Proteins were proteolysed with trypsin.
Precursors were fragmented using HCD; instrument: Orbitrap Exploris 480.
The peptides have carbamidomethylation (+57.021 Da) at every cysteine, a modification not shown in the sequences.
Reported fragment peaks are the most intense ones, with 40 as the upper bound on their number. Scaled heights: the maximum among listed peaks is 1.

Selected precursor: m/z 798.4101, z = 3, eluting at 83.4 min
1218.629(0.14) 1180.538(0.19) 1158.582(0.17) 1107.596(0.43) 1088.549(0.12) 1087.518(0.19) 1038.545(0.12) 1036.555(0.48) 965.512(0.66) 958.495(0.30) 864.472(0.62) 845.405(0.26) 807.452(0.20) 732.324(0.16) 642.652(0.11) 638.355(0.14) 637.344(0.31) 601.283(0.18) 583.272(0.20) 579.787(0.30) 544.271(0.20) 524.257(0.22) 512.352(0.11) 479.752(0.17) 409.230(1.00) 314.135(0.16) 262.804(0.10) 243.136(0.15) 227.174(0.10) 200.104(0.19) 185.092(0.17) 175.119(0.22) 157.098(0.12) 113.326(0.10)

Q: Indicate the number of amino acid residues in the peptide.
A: Length: 23 residues.

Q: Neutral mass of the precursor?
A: Taking the proton mass 1.00728 off the m/z and then multiplying by 3 gives 2392.208 Da.

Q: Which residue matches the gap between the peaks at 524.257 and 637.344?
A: The distance between the peaks is 113.087, which fits the residue mass of leucine or isoleucine (L/I), 113.084.

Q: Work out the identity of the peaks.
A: 157.10 [a2], 175.12 [y1], 185.09 [b2], 200.10 [AQ internal], 227.17 [LL internal], 243.14 [LE internal], 314.14 [b3], 409.23 [y3], 524.26 [y4], 583.27 [b6-H2O], 601.28 [b6], 637.34 [y5], 732.32 [b7], 807.45 [y7], 845.41 [b8], 864.47 [y8], 958.50 [b9], 965.51 [y9], 1036.56 [y10], 1087.52 [b10], 1107.60 [y11], 1158.58 [b11], 1218.63 [y12-NH3]

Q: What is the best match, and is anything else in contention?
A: SPESTVMLLEAQAATGGIIDPHR (good, 95%)

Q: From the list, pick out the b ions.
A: b2, b3, b6, b7, b8, b9, b10 and b11.

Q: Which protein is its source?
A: Desmoplakin (DSP, P15924), residues 2041 to 2063.

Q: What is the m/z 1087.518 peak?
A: The signal at m/z 1087.518 corresponds to b10, namely the first 10 residues (SPESTVMLLE), charge 1+.

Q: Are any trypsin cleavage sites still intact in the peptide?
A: None present.